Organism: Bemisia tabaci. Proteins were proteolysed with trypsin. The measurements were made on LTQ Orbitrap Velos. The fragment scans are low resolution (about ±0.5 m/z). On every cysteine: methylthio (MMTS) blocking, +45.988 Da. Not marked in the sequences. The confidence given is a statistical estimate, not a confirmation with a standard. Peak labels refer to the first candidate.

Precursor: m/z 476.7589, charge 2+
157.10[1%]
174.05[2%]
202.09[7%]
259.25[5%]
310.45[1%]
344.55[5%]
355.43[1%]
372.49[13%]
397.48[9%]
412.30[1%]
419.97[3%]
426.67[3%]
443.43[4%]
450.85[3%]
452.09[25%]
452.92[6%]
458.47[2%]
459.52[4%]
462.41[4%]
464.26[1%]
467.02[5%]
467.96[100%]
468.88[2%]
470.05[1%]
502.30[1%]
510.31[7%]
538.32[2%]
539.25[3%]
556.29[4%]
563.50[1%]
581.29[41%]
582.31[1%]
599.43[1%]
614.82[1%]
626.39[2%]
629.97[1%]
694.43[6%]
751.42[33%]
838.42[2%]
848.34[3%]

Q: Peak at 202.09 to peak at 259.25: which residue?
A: A residue mass of 57.02, that of glycine (G), matches the observed gap of 57.16.

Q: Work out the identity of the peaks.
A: [(467.96, "p-H2O++"), (581.29, "y5"), (751.42, "y7"), (202.09, "b2"), (510.31, "y4"), (694.43, "y6"), (259.25, "b3"), (556.29, "b6"), (419.97, "y8++"), (539.25, "b6-NH3"), (838.42, "y8"), (174.05, "a2"), (538.32, "b6-H2O"), (582.31, "y5 iso1")]

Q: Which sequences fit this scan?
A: NSGIAISYK [confident, 99%]

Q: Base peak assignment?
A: Ion: p-H2O++. m/z: 467.96. Corresponds to the whole peptide after loss of water.

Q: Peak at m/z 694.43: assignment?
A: m/z 694.43 is due to y6, that is, the last 6 residues (IAISYK), charge 1+.

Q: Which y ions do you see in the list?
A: y4, y5, y6, y7 and y8.